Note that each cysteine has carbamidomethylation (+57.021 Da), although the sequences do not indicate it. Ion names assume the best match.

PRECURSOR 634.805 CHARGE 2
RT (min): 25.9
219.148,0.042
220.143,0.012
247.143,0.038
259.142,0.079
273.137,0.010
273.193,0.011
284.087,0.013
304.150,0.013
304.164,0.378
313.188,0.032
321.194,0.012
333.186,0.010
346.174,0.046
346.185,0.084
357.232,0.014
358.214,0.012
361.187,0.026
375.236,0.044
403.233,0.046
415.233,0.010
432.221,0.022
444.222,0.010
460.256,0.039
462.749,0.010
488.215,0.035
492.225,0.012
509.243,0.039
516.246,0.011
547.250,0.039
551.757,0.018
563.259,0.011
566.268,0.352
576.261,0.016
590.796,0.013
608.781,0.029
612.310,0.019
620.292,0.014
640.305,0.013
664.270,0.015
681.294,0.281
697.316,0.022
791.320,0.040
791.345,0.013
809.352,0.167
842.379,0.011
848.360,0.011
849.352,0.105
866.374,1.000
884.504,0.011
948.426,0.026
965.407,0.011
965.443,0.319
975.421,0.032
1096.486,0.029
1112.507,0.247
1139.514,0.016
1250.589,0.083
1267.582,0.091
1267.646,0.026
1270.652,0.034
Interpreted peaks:
ion	m/z
y3 +GNR	346.185
y4 +Y	509.243
y5 +G	566.268
y6 +D	681.294
y7 +Q	809.352
y8 +G	866.374
y9 +V	965.443
y10 +F	1112.507
b3 +GVF	304.164
b4 +V	403.233
b5 +G	460.256
y4-NH3	492.225
y6-NH3	664.270
y7-H2O	791.345
y8-H2O	848.360
y8-NH3	849.352
y9-NH3	948.426
a4	375.236
VF-CO internal	219.148
VF internal	247.143
FVGQ internal	432.221
Likeliest peptide: GVFVGQDGYGNR
Probability correct: 0.99
PTMs: none | Molecular formula: C55H81N17O18 | Theoretical neutral mass: 1267.5945 Da | Share of listed intensity explained: 78% | Measured neutral mass: 1267.595 Da

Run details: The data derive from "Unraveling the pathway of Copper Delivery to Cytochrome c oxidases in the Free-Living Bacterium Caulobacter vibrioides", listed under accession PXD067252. The sample derives from Caulobacter vibrioides NA1000. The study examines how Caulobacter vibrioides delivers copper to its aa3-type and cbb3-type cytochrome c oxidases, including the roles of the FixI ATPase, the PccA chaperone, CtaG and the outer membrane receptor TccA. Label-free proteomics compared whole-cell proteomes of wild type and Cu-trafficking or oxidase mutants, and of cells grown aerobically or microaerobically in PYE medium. Digested with trypsin. MS instrument: timsTOF Pro.